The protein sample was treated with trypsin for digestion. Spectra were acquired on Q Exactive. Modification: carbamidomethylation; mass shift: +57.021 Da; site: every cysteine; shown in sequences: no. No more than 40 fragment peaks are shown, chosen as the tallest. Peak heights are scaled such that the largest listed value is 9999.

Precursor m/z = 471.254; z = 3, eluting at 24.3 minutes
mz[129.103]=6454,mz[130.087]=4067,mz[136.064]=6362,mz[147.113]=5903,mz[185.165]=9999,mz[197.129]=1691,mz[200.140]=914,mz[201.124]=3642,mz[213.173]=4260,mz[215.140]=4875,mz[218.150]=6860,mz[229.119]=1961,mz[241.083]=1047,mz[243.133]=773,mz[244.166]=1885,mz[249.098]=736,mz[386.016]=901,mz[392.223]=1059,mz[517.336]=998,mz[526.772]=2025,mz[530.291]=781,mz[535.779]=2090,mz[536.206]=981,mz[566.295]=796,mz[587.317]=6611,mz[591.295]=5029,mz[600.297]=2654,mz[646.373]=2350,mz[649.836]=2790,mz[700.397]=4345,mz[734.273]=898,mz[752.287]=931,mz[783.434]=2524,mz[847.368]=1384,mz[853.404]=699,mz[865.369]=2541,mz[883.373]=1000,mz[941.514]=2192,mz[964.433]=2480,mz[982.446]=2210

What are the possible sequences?
* IVEEGTHESLVAK (confidence 99%)

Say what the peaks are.
y1 = 147.113 | y2 = 218.150 | y5 = 517.336 | y6 = 646.373 | y7 = 783.434 | y7^2+ = 392.223 | y9 = 941.514 | y10^2+ = 535.779 | y11^2+ = 600.297 | y12^2+ = 649.836 | b9 = 982.446 | y1-H2O = 129.103 | y1-NH3 = 130.087 | y2-H2O = 200.140 | y2-NH3 = 201.124 | y10-H2O^2+ = 526.772 | y11-H2O^2+ = 591.295 | b9-H2O = 964.433 | a2 = 185.165 | int(VE) = 229.119

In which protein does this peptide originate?
ABC transporter, ATP binding/permease protein (BruAb1_1700, Q57BG5), residues 565 to 577.

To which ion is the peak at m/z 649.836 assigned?
What appears at m/z 649.836 is y12^2+, namely the last 12 residues (VEEGTHESLVAK), charge 2+.

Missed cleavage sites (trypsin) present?
No missed cleavages.

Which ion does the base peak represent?
The ion a2 accounts for m/z 185.165: the first 2 residues (IV), charge 1+, minus CO.